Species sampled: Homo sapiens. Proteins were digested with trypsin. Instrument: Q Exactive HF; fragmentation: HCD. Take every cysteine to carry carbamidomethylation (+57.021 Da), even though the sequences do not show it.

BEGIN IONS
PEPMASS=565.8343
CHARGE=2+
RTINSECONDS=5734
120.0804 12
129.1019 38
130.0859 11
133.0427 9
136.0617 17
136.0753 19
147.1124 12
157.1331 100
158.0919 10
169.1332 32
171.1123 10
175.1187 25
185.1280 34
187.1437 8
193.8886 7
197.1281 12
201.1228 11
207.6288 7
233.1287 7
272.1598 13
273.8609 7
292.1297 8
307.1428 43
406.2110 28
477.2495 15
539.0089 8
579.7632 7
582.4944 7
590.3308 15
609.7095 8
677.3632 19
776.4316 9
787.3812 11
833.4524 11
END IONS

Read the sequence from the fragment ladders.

From precursor m/z 565.8343 and charge 2+, the neutral mass comes to 1129.654 Da.

Series: y; read from: C-terminus; start: water plus a proton (19.018):
y1 147.1124: +128.0946 = K
y2 307.1428: +160.0304 = C(+57.02)
y3 406.2110: +99.0682 = V
y4 477.2495: +71.0385 = A
y5 590.3308: +113.0813 = L/I
y6 677.3632: +87.0324 = S
y7 776.4316: +99.0684 = V
y8 833.4524: +57.0208 = G
Difference between MH+ and the last y ion: 297.21 = a stretch of undetermined residues

Combined: [297.21 Da]GVSLAVCK. These steps give only the mass of each gap. L = Leu or Ile.

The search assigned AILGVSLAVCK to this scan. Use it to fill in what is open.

297.21 = AIL (calculated 297.205)
Peptide mass: 1129.653 Da (calculated).

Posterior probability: 99%
Annotation:
| m/z | ion |
|---|---|
| 157.1331 | a2 |
| 307.1428 | y2 |
| 129.1019 | y1-H2O |
| 185.1280 | b2 |
| 406.2110 | y3 |
| 677.3632 | y6 |
| 590.3308 | y5 |
| 477.2495 | y4 |
| 272.1598 | int. SLA |
| 147.1124 | y1 |
| 201.1228 | int. SL |
| 833.4524 | y8 |
| 130.0859 | y1-NH3 |
| 171.1123 | int. LG |
| 776.4316 | y7 |
| 133.0427 | immonium C(cam) |